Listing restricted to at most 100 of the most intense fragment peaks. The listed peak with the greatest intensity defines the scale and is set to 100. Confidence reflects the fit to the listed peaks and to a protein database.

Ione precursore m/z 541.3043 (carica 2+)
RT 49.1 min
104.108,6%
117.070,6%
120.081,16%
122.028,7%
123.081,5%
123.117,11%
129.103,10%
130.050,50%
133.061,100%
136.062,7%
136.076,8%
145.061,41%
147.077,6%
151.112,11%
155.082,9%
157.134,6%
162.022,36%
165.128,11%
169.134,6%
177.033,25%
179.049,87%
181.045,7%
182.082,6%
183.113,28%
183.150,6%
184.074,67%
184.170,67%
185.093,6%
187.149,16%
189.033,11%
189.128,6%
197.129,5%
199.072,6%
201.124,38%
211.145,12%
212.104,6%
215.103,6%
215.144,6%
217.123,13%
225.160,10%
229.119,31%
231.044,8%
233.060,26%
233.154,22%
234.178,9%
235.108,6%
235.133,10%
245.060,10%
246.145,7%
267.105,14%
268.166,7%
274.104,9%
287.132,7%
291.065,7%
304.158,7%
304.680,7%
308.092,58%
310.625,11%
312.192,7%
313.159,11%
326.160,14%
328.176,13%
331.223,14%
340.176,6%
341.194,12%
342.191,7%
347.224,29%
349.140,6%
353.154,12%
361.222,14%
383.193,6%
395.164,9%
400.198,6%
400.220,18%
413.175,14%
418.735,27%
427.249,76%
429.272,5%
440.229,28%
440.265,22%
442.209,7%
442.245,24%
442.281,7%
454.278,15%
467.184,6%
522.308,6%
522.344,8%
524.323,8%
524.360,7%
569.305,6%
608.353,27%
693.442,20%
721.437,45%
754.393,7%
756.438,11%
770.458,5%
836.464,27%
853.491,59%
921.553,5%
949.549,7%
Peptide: LDPSRLPGIN (prob. 0.99)
Theoretical neutral mass: 1080.5928 Da
Precursor error: +1.2 ppm
Explained intensity: 28%
Cleavages seen: 6 of 9
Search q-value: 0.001
Order not shown by the fragments: L1-D2, S4-R5, P7-G8
What each peak is: 133.061 is y1; 427.249 is y8++; 853.491 is y8; 201.124 is a2; 229.119 is b2; 418.735 is b8++; 608.353 is int(PSRLPG); 836.464 is b8; 400.220 is y4; 454.278 is int(PSRL); 341.194 is int(PSR); 756.438 is y7; 268.166 is int(LPG); 949.549 is b9; 246.145 is y2; 569.305 is b5; 383.193 is y4-NH3; 921.553 is a9

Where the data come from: The sample was taken from Mus musculus. Experimental condition: material: liver; strain: C57BL/KS; genotype: Lepr db/+; health: lean control; time: age 15 weeks. Undigested sample; no protease applied. Peptides were fragmented with HCD.